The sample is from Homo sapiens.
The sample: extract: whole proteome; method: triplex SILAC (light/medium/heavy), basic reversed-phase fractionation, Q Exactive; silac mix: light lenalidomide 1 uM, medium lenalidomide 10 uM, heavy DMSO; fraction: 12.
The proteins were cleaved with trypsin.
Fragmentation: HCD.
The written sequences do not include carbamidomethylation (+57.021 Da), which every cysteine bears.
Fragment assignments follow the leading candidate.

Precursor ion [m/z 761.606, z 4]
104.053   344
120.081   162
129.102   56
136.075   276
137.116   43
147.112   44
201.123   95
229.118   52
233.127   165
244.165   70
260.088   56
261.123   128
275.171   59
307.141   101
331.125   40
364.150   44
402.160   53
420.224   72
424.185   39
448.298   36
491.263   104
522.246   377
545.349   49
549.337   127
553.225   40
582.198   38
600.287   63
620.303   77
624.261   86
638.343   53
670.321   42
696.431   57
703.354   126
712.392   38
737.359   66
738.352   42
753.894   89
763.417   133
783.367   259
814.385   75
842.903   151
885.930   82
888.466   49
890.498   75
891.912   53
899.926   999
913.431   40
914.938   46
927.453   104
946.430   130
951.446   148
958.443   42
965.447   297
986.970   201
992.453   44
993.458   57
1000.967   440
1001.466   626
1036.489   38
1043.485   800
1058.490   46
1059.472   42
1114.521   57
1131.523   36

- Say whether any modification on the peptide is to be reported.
  None.

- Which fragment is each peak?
  147.112 y1 +K; 307.141 y2 +C; 420.224 y3 +L; 491.263 y4 +A; 620.303 y5 +E; 783.367 y6 +Y; 946.430 y7 +Y; 1043.485 y8 +P; 522.246 y8(2+); 1114.521 y9 +A; 993.458 y17(2+); 927.453 b9; 1058.490 b10 +M; 842.903 b16(2+); 899.926 b17(2+) +N; 600.287 b17(3+); 965.447 b18(2+) +M; 1000.967 b19(2+) +A; 129.102 y1-H2O; 992.453 b19-NH3(2+); 233.127 PY-CO internal; 261.123 PY internal; 364.150 YEA internal; 424.185 PYY internal; 553.225 PYYE internal; 624.261 PYYEA internal; 104.053 imm(M); 136.075 imm(Y); 1001.466 b19(2+) 13C

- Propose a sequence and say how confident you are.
  1. GDAAVRDELMAAVRDNNMAPYYEALCK - 0.99

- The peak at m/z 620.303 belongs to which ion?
  That peak, m/z 620.303, is y5: the last 5 residues (EALCK), charge 1+.

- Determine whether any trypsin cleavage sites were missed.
  Cleavage was missed after R6 and R14, for a total of 2.

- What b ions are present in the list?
  b9, b10, b16, b17, b18 and b19.

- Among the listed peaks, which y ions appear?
  y1, y2, y3, y4, y5, y6, y7, y8, y9 and y17.